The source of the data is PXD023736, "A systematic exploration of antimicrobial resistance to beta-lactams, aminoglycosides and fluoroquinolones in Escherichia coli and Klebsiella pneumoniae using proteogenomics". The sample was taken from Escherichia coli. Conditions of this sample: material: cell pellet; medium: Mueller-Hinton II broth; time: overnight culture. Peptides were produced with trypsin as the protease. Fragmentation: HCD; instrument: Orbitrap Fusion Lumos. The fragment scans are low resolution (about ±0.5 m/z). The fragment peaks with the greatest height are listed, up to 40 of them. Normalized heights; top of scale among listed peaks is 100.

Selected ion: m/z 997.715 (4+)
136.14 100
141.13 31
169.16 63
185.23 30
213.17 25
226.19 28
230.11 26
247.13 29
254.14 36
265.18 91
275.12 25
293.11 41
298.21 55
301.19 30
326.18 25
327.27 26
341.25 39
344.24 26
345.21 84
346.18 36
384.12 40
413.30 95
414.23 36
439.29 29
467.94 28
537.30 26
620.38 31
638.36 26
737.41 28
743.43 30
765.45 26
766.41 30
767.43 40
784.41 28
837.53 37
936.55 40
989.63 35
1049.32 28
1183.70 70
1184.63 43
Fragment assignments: 136.14 is imm Y, 265.18 is a(2), 275.12 is b(2)-H2O, 293.11 is b(2), 537.30 is y(5), 638.36 is y(11)++, 765.45 is y(7)-H2O, 766.41 is y(7)-NH3, 1049.32 is b(19)++
Top hit: EYAPAEDPGVVSVSEIYQYYKEHGYETVVM(+15.99)GASFR at M+1
Match confidence: 0.40
Lower-ranked matches: -
Measured neutral mass: 3986.831 Da (M+1 peak)